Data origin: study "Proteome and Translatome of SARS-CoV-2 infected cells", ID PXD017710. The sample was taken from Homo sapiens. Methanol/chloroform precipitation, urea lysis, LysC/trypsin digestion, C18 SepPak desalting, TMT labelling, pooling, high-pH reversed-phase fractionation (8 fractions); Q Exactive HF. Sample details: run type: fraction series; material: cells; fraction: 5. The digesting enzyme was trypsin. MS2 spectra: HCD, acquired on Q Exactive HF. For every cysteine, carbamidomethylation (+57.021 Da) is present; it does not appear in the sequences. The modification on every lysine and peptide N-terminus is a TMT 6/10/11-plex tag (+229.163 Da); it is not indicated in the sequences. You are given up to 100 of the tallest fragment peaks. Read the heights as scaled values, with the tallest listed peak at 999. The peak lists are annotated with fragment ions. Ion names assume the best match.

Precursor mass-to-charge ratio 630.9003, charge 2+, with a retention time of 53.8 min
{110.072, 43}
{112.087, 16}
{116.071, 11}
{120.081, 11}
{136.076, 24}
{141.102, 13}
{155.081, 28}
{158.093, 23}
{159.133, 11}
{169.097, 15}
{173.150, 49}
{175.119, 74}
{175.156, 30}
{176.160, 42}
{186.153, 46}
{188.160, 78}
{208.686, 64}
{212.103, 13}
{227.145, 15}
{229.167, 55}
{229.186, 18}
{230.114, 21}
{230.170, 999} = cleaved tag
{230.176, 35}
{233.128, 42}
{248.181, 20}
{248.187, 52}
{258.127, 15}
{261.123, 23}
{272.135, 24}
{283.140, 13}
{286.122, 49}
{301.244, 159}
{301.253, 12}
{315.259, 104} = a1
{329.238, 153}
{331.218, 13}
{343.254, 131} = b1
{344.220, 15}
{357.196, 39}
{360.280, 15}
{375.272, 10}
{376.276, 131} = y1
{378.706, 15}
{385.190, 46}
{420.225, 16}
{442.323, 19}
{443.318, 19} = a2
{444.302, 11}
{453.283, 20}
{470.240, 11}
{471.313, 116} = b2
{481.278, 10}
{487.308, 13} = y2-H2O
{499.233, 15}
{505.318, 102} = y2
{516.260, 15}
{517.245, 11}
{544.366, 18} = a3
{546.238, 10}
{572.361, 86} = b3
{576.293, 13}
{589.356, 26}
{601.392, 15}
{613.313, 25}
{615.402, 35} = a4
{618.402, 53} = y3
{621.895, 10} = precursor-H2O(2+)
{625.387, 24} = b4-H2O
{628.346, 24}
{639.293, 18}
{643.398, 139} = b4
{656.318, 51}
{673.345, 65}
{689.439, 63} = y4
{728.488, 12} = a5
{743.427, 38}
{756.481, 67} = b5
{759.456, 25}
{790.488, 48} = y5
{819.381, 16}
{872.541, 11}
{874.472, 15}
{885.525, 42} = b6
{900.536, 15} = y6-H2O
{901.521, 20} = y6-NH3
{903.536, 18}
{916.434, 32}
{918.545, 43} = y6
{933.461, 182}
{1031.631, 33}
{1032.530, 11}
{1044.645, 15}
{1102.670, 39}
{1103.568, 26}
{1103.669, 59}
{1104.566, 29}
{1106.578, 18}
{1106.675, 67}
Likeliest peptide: LQTAIEK
Chance of being right: 65%
Alternative assignments: LQTALEK 30%
Observed mass: 1259.786 Da
Probably mixed in: VPYPGMVNR, charge 2, m/z 631.35; its peaks: 175.119 is y1, 576.293 is y5, 589.356 is b3, 673.345 is y6, 743.427 is b5, 874.472 is b6, 933.461 is y8